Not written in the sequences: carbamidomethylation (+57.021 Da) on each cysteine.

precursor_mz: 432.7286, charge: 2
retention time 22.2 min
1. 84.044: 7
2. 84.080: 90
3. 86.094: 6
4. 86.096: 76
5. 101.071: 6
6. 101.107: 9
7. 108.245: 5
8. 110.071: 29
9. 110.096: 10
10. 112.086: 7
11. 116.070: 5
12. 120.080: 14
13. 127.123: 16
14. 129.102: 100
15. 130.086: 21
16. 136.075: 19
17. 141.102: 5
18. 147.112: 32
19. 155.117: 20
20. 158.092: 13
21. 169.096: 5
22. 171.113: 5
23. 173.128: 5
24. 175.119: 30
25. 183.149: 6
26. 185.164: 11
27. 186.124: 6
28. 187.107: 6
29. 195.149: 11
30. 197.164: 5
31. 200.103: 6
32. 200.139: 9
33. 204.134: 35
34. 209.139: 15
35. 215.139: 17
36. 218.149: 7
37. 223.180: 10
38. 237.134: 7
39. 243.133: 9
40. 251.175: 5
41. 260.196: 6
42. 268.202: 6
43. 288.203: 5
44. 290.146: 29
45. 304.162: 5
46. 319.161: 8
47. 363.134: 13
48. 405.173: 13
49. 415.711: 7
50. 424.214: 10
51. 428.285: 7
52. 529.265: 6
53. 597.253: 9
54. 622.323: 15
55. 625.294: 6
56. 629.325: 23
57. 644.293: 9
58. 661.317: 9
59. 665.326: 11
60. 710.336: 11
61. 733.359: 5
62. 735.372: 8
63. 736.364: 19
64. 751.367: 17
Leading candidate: [Delta:H(2)C(2)]-KLYDDGK
Confidence: 90%
Mass error: +4.3 ppm; Share of listed intensity explained: 53%; Backbone bonds with an ion: 5 of 6; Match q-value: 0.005; Protein: Methionine--tRNA ligase (metG, A0A2M8TIC0); Residues: 115-121; Organism: Prevotella intermedia; Observed mass: 863.443 Da; Order not shown by the fragments: Y3-D4
Peak annotations:
147.112 y1
204.134 y2
319.161 y3
597.253 y5
710.336 y6
155.117 b1
268.202 b2
661.317 b5
129.102 y1-H2O
130.086 y1-NH3
186.124 y2-H2O
187.107 y2-NH3
251.175 b2-NH3
529.265 b4-NH3
644.293 b5-NH3
127.123 a1
424.214 prec-NH3(2+)
84.080 immonium K-NH3
86.096 immonium L/I
101.107 immonium K
136.075 immonium Y

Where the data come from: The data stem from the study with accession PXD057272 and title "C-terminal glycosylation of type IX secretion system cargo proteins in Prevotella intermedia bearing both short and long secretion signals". The sample derives from Prevotella intermedia ATCC 25611 = DSM 20706. Experimental condition: strain: ATCC 25611; medium: brain-heart infusion and tryptic soy broth with hemin, vitamin K and cysteine; time: 24 h growth. Protein cleavage by trypsin. Mass spectrometer: Orbitrap Fusion Lumos.